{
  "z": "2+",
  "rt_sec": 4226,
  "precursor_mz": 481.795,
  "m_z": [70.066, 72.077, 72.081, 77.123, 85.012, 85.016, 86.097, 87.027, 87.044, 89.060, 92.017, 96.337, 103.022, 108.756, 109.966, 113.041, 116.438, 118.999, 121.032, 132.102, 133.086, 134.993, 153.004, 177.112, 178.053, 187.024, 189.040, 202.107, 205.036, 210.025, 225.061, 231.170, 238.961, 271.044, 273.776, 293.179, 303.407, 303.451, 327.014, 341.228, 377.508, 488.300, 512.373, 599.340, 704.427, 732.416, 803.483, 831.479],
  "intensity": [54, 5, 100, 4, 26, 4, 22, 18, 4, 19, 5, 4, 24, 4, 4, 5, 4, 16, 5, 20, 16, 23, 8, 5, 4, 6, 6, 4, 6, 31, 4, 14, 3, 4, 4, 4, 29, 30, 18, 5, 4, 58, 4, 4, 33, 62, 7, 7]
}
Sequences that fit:
1) RAIFPFVL | almost certain
PTMs: none; Chemical formula: C49H75N11O9; Theoretical neutral mass: 961.5749 Da; Bonds covered: 5 of 7; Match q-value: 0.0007; Protein: Uncharacterized protein (Dvir\GJ16064, B4MGL8); Position in protein: 296-303; Measured neutral mass: 961.575 Da
Fragment ions:
  72.081 immonium V
  732.416 b6+
  488.300 b4+
  70.066 immonium P
  704.427 a6+
  86.097 immonium L/I
  132.102 y1+
  231.170 y2+
  831.479 b7+
  341.228 b3+
  293.179 b5++

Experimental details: Organism of origin: Drosophila virilis. Recorded for this sample: treatment: FLAG pull-down of MSL2vir-FLAG; extract: anti-FLAG affinity purification, on-bead tryptic digest. The proteins were cleaved with trypsin. Fragmentation by HCD; spectra measured on Q Exactive HF.